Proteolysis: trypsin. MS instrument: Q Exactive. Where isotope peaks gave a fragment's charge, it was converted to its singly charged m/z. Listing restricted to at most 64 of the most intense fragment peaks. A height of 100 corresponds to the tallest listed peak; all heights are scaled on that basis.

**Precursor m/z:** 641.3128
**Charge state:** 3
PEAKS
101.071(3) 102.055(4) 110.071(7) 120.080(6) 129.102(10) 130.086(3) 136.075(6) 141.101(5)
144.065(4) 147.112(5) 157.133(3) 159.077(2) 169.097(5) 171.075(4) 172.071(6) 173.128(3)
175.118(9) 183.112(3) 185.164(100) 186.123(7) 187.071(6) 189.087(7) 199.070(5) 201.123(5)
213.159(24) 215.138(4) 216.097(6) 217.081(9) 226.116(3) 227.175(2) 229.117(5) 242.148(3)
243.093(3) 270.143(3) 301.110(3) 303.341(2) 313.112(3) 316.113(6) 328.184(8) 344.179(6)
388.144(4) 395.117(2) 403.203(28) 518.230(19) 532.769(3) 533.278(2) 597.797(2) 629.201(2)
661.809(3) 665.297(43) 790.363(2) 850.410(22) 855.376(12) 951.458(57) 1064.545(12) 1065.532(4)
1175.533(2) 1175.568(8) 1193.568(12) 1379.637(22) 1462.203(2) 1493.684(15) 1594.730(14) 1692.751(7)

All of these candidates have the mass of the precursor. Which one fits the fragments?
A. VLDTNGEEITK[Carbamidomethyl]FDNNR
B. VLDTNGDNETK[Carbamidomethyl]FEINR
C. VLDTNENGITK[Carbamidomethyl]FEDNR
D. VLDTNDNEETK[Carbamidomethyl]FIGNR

The answer is A. b and y ions with a match: 16 for A, 8 for B, 7 for C and 7 for D.

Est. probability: 0.90
Peaks accounted for: 102.055 E immonium, 120.080 F immonium, 159.077 internal GE-28, 172.071 internal NG, 175.118 y1, 185.164 a2, 187.071 internal GE, 189.087 internal DT-28, 199.070 internal DT-18, 201.123 internal LD-28, 213.159 b2, 215.138 internal IT, 216.097 internal TN, 217.081 internal DT, 229.117 internal LD, 301.110 internal NGE, 316.113 internal GEE, 328.184 b3, 344.179 internal EIT, 388.144 internal DTNG, 403.203 y3, 518.230 y4, 532.769 y8^2, 661.809 y10^2, 665.297 y5, 850.410 y6, 855.376 y14^2, 951.458 y7, 1064.545 y8, 1175.568 y9-18, 1193.568 y9, 1379.637 y11, 1493.684 y12, 1594.730 y13, 1692.751 y14-17